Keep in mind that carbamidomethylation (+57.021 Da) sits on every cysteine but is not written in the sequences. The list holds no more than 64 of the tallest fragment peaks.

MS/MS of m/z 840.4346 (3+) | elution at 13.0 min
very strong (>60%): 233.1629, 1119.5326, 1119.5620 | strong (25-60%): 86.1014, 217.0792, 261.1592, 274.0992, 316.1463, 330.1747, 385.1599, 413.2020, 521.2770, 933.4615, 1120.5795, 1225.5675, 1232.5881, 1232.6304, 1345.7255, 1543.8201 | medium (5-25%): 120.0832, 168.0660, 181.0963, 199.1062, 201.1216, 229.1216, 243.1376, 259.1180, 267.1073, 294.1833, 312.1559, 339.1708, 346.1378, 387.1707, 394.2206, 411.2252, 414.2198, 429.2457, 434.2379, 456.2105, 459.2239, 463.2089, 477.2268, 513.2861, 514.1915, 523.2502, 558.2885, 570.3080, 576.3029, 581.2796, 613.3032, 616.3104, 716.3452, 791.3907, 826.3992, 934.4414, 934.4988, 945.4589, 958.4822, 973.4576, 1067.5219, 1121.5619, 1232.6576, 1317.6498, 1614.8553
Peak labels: Imm-F = 120.0832, a2 = 233.1629, b2 = 261.1592, int SEV = 316.1463, b3-H2O = 330.1747, b4-H2O = 459.2239, b4 = 477.2268, b5-H2O = 558.2885, b5 = 576.3029, y9 = 933.4615, b9-H2O = 958.4822, y10 = 1119.5620, y21-NH3++ = 1121.5619, y11 = 1232.6304, y12 = 1345.7255, y14 = 1543.8201, y15 = 1614.8553
Call: LFSEVIESAPTILWN(-nh3)GPLGVHEK
Probability correct: 0.20
Runners-up: LFSEVIESAPTIIWN(-nh3)GPLGVHEK, 0.20; another sequence or form, 0.60
These differ only by I and L, which have the same mass.

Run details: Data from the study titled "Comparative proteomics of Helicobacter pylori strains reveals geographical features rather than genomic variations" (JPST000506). Experimental condition: organism: Helicobacter pylori. Peptides were produced with trypsin as the protease.